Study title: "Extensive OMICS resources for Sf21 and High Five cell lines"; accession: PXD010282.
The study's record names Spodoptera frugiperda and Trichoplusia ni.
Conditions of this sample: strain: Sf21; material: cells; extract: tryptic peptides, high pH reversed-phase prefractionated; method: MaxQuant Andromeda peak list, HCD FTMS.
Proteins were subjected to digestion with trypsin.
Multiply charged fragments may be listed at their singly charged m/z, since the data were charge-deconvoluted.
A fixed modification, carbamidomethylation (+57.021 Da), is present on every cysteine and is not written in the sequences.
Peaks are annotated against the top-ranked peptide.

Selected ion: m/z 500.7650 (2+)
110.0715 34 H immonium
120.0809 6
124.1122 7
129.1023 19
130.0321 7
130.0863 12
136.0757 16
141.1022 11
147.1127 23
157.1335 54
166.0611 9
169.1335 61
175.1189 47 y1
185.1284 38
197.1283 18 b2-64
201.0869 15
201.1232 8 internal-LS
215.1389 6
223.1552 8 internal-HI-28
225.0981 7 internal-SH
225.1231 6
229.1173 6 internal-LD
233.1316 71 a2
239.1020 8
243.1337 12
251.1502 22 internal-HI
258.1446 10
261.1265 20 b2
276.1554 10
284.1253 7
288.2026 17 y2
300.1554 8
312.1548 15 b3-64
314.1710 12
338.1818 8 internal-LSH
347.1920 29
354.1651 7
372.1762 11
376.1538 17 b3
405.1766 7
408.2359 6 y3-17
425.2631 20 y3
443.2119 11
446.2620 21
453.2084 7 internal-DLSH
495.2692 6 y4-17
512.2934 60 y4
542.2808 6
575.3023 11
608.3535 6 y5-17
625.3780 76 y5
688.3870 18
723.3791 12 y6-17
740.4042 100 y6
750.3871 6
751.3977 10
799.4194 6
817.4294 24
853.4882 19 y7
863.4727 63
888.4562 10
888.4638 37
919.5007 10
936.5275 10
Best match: M(+15.99)LDLSHIR
Match probability: 0.99
Chemical formula: C42H73N13O13S
Calculated mass: 999.5172 Da
Mass error: -1.7 ppm
Cleavages seen: 7 of 7
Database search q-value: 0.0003
Measured neutral mass: 999.515 Da
Order not fixed by the main ion series: none